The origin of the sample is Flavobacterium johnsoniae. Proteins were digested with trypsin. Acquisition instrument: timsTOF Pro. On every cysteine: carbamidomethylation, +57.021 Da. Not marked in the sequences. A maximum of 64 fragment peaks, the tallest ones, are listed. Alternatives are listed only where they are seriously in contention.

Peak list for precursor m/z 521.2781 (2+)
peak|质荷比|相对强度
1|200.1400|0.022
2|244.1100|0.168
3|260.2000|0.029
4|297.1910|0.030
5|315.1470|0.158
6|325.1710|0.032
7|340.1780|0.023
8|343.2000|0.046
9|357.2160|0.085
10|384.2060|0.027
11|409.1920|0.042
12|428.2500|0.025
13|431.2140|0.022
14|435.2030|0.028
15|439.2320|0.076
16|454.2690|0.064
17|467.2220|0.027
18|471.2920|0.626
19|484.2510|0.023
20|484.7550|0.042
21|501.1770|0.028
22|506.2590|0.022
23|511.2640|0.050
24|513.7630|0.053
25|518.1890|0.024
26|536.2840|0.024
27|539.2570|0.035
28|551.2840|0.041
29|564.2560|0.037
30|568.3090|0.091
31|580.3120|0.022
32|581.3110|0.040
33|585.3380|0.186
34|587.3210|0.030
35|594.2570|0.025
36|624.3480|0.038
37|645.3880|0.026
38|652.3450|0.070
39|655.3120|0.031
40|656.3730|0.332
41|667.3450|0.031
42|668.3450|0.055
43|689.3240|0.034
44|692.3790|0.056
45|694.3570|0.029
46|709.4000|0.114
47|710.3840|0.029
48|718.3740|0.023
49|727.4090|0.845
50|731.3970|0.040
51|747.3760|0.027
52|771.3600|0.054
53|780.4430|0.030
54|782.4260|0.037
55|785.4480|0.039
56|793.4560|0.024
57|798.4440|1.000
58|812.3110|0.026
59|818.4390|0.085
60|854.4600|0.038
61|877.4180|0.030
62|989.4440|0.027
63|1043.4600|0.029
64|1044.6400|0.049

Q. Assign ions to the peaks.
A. 244.1100 [b2], 260.2000 [y2], 315.1470 [b3], 357.2160 [y3-NH3], 439.2320 [int. NPNL], 454.2690 [y4-NH3], 471.2920 [y4], 484.2510 [y9-NH3(2+)], 568.3090 [y5-NH3], 585.3380 [y5], 656.3730 [y6], 710.3840 [y7-NH3], 727.4090 [y7], 798.4440 [y8], 877.4180 [b9-H2O]

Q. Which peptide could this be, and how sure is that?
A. GWAAANPNLK (99%)

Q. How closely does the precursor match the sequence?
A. Theory gives m/z 521.2774; the error is then +1.3 ppm.

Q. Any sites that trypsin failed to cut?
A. Zero missed sites.

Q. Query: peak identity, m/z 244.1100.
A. The ion b2 gives the peak at m/z 244.1100; it corresponds to the first 2 residues (GW), charge 1+.